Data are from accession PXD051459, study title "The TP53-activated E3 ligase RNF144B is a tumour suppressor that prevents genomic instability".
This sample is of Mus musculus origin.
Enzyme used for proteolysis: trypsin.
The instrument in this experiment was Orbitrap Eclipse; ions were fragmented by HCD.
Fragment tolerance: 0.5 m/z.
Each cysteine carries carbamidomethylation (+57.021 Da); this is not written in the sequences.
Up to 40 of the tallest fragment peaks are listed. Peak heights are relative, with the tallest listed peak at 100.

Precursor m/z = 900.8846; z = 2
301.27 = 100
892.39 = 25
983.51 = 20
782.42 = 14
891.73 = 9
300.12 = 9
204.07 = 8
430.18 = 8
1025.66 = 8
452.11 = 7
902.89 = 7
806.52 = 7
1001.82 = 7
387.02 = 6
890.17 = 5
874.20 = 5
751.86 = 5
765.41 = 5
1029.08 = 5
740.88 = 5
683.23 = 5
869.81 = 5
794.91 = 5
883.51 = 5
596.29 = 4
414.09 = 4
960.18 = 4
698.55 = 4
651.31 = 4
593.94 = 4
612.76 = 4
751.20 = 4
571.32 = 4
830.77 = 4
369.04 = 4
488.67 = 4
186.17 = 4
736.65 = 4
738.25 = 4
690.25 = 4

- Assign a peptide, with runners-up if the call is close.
  (-17.03)-QTSSTTNDSNHNTEPGK
Probability correct: 99%

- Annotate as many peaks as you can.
  m/z 204.07: y2
m/z 301.27: y3
m/z 430.18: y4
m/z 782.42: y7
m/z 983.51: y9
m/z 794.91: y15^2
m/z 300.12: b3
m/z 387.02: b4
m/z 186.17: y2-H2O
m/z 765.41: y7-NH3
m/z 369.04: b4-H2O
m/z 571.32: b6-H2O
m/z 891.73: parent-H2O^2

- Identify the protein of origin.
  Tumor necrosis factor receptor superfamily member 10B (Tnfrsf10b, Q9QZM4), residues 235 to 251.

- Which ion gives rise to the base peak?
  m/z 301.27 corresponds to y3, i.e. the last 3 residues (PGK), charge 1+.

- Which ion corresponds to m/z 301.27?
  You are looking at y3 at m/z 301.27, which corresponds to the last 3 residues (PGK), charge 1+.

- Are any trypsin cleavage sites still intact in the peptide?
  No missed sites.